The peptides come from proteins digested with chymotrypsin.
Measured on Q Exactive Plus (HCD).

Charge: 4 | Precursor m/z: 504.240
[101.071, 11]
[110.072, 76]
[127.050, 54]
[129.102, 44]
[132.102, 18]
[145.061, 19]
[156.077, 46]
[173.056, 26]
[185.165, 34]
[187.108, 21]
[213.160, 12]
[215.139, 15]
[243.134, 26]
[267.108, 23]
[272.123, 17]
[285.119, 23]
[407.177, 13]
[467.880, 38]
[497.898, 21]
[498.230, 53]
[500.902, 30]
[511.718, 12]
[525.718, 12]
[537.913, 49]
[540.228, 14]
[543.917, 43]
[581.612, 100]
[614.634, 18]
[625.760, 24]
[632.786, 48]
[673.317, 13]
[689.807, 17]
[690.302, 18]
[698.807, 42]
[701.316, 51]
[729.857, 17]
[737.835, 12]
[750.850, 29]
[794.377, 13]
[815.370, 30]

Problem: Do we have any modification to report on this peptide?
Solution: No, none to report.

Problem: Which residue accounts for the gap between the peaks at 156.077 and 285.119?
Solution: Observed difference: 129.042. Matching residue: glutamate (E). Residue mass: 129.043.

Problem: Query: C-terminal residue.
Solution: Residue: histidine (H).

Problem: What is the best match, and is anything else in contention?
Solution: {"GDVIEVHGKHEERQDEH": "confident"}

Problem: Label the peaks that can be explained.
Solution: 156.077 [y1 +H], 285.119 [y2 +E], 407.177 [y6 2+], 540.228 [y8 2+ +HE], 632.786 [y10 2+ +GK], 701.316 [y11 2+ +H], 467.880 [y11 3+], 750.850 [y12 2+ +V], 500.902 [y12 3+], 815.370 [y13 2+ +E], 543.917 [y13 3+], 581.612 [y14 3+ +I], 614.634 [y15 3+ +V], 173.056 [b2 +GD], 272.123 [b3 +V], 267.108 [y2-H2O], 145.061 [a2], 185.165 [internal VI-CO], 213.160 [internal VI], 215.139 [internal IE-CO], 243.134 [internal IE], 101.071 [immonium Q], 110.072 [immonium H]